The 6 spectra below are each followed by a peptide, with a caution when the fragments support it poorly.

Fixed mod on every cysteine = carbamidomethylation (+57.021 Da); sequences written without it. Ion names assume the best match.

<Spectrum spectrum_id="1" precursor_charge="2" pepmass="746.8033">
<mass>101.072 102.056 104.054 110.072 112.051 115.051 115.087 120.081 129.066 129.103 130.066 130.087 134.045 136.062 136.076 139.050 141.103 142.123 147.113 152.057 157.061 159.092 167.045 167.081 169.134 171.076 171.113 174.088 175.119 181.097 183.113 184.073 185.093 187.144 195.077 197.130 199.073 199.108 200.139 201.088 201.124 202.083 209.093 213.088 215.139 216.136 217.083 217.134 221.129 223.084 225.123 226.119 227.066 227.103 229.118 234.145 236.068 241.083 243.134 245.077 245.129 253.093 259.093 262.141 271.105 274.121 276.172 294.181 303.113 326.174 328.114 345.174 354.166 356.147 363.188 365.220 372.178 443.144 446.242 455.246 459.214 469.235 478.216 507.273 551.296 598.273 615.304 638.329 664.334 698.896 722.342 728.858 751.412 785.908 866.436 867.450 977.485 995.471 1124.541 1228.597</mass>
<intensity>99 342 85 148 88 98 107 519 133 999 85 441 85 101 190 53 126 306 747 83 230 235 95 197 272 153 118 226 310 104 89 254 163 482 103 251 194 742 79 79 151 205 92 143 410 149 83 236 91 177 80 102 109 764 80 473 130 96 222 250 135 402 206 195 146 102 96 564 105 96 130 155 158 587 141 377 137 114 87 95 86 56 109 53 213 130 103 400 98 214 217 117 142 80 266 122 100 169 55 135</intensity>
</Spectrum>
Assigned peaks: E immonium at 102.056, F immonium at 120.081, y(1)-18 at 129.103, y(1)-17 at 130.087, y(1) at 147.113, W immonium at 159.092, a(2) at 174.088, b(2)-18 at 184.073, b(2) at 202.083, b(3)-98 at 271.105, y(2)-18 at 276.172, y(2) at 294.181, y(3) at 365.220, y(4) at 551.296, y(5) at 638.329, y(6) at 751.412, y(7) at 866.436, y(7) iso1 at 867.450, y(8)-18 at 977.485, y(8) at 995.471, y(9) at 1124.541
Best match: NSS[+79.9663]EEDISWAFK
Conf.: more likely than not, 70%
Alternatives: NS[+79.9663]SEEDISWAFK (less likely, 25%)

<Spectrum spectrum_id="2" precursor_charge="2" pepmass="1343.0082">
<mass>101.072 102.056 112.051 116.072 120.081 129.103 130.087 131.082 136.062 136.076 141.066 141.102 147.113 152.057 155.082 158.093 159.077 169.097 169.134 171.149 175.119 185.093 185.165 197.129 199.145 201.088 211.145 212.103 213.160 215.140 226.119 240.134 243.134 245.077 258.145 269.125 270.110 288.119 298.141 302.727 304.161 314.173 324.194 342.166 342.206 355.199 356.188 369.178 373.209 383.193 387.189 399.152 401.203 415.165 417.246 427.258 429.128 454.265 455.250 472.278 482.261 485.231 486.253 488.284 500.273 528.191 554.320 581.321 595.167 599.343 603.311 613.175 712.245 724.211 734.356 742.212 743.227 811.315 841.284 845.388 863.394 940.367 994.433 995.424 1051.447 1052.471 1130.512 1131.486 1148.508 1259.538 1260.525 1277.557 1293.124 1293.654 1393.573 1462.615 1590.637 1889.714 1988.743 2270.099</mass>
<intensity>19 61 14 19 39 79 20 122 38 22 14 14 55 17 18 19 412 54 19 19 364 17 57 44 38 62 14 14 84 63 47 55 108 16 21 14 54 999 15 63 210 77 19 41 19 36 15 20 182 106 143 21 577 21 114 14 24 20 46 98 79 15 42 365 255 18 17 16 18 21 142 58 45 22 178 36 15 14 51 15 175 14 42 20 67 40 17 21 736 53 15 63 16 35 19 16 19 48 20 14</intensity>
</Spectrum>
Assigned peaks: none made
Best match: unknown

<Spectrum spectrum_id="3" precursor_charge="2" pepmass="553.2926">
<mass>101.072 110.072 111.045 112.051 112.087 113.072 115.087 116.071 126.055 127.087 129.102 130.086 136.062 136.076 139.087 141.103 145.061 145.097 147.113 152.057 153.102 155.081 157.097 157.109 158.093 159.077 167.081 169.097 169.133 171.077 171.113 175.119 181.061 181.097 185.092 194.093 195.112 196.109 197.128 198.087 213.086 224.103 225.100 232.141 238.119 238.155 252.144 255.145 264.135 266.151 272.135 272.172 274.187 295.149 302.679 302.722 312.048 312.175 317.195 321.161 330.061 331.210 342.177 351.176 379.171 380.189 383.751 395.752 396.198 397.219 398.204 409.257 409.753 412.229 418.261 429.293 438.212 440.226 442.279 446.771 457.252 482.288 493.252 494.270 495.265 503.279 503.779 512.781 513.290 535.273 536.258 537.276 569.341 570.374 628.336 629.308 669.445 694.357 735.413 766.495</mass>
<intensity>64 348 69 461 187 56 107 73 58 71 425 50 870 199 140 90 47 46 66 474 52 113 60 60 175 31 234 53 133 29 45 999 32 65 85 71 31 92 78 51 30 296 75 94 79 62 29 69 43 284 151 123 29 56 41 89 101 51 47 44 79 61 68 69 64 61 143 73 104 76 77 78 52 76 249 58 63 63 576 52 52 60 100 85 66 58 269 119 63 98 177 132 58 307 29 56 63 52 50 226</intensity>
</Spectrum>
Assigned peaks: R-17 immonium at 112.087, a(2) at 145.097, b(2)-18 at 155.081, y(1)-18 at 157.109, y(1)-17 at 158.093, y(1) at 175.119, y(2) at 232.141, y(7)(2+) at 383.751, y(8)-98(2+) at 418.261, y(4) at 442.279, y(5) at 570.374, y(6) at 669.445, y(7) at 766.495
Best match: ATS[+79.9663]PVKPIGR
Conf.: highly likely, 90%
Alternatives: AT[+79.9663]SPVKPIGR (less likely, 10%)
Mods: phosphorylation on S3 | Monoisotopic mass: 1104.5693 Da | Error: +1.3 ppm | Residues the ladder does not order: A1-S3, P7-I8

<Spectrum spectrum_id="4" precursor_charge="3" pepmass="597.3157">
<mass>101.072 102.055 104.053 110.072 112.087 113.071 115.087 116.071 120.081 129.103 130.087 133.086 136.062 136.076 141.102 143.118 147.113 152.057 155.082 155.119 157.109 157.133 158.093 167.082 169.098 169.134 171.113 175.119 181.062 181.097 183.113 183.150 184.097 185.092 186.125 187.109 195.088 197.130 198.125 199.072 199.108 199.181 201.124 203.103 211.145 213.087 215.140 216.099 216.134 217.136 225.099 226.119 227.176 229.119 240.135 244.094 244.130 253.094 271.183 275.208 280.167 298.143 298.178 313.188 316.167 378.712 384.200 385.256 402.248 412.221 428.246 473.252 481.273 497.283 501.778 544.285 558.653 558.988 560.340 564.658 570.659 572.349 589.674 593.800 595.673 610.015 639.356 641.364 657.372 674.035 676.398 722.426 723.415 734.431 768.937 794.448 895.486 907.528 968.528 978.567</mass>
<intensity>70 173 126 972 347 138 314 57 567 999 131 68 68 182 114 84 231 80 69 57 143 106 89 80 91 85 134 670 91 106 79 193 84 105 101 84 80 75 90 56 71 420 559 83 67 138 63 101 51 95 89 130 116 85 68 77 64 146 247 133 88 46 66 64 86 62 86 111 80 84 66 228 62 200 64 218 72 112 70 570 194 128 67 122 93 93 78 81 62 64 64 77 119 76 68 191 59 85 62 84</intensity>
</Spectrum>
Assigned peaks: E immonium at 102.055, R-17 immonium at 112.087, y(1)-18 at 157.109, y(1)-17 at 158.093, y(1) at 175.119, y(4)(2+) at 271.183, b(5)(2+) at 298.143, b(4)-98 at 384.200, y(3) at 385.256, b(5)-98 at 497.283, prec-98(3+) at 564.658, y(5)-17 at 639.356, b(8)-98 at 794.448, y(8)-17 at 968.528
Best match: RS[+79.9663]ASLPLSELDRPLR
Conf.: about even, 60%
Alternatives: RSAS[+79.9663]LPLSELDRPLR (less likely, 30%)

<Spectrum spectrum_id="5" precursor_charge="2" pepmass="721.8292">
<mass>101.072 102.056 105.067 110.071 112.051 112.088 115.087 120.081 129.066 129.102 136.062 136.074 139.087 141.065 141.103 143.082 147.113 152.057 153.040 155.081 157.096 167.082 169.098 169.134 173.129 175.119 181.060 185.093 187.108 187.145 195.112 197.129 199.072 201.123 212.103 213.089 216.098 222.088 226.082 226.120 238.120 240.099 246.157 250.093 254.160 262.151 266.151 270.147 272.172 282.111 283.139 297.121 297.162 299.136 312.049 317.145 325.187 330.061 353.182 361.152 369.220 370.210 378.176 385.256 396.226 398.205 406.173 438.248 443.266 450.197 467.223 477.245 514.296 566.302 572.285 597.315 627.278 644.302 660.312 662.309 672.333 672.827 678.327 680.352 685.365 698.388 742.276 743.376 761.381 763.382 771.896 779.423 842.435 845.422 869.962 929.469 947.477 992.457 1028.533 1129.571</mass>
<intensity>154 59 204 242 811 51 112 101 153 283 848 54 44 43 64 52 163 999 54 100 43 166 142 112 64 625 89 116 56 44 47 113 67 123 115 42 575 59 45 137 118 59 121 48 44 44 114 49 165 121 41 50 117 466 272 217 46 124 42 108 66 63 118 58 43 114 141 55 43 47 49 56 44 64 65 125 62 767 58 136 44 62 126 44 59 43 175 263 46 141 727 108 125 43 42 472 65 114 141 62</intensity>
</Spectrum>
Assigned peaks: Q immonium at 101.072, E immonium at 102.056, R-17 immonium at 112.088, y(1) at 175.119, b(2)-17 at 199.072, b(2) at 216.098, y(2) at 262.151, b(3)-18 at 299.136, b(3) at 317.145, b(4)-18 at 398.205, y(6)-98 at 644.302, y(6) at 742.276, y(8)-98 at 842.435, y(9)-98 at 929.469, y(10)-98 at 1028.533
Best match: SQTVSVVPS[+79.9663]SESR
Conf.: about even, 50%
Alternatives: SQTVSVVPSS[+79.9663]ESR (about even, 40%); SQTVSVVPSSES[+79.9663]R (less likely, 5%)

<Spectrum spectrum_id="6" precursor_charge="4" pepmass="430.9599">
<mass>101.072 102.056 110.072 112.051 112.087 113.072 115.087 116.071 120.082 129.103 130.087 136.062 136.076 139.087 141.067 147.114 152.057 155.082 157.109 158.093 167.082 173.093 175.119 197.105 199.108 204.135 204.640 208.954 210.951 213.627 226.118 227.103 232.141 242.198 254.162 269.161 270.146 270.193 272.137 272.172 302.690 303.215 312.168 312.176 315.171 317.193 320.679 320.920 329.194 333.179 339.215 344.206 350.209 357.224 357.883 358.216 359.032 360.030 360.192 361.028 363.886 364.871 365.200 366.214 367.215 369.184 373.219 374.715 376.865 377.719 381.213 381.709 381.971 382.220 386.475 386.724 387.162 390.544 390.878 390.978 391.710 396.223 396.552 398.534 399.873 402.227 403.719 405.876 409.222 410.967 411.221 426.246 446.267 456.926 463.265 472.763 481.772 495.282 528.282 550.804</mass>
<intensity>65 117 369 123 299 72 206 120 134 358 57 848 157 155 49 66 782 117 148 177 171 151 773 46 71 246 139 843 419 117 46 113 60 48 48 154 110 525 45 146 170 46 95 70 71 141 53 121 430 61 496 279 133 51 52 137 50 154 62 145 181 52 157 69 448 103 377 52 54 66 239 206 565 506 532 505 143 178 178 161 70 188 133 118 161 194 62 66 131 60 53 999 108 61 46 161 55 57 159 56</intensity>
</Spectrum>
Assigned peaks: Q immonium at 101.072, R-17 immonium at 112.087, y(1)-18 at 157.109, y(1)-17 at 158.093, y(1) at 175.119, y(4)(2+) at 213.627, y(2) at 232.141, a(2) at 242.198, b(2) at 270.193, y(3)-17 at 312.168, y(3) at 329.194, b(3)-98 at 339.215, y(7)-98(2+) at 374.715, b(9)(3+) at 376.865, y(4)-17 at 409.222, y(4) at 426.246
Best match: RLS[+79.9663]PQGRPRS[+79.9663]PPGR
Conf.: almost certain, 99%
Mods: phosphorylation on S3 and phosphorylation on S10 | Monoisotopic mass: 1719.8084 Da | Error: +1.2 ppm | Residues the ladder does not order: R1-L2, S3-R9

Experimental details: The analysed material came from Neurospora crassa. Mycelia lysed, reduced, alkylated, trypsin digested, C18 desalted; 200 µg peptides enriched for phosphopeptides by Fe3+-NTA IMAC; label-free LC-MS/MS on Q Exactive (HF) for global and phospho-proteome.